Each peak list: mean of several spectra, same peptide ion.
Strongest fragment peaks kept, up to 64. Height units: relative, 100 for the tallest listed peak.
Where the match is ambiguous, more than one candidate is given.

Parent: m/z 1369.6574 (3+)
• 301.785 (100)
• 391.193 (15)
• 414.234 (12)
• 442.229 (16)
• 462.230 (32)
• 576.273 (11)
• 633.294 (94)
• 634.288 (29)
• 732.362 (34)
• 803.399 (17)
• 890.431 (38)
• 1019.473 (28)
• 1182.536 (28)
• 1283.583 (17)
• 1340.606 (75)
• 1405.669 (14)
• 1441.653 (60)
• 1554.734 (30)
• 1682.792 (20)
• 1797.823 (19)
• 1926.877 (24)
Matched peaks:
391.193,y3
414.234,a5
442.229,b5
462.230,y4
576.273,y5
633.294,y6
634.288,y6 13C
732.362,y7
803.399,y8
890.431,y9
1019.473,y10
1182.536,y11
1283.583,y12
1340.606,y13
1405.669,b13
1441.653,y14
1554.734,y15
1682.792,y17
Ranked matches:
1. AEAGITGTWYNQLGSTFIVTAGADGALTGTYESAVGNAESR | 90%
Calculated mass: 4105.9505 Da; Share of listed intensity explained: 80%

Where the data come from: Sample from Escherichia coli. Fragmentation = HCD.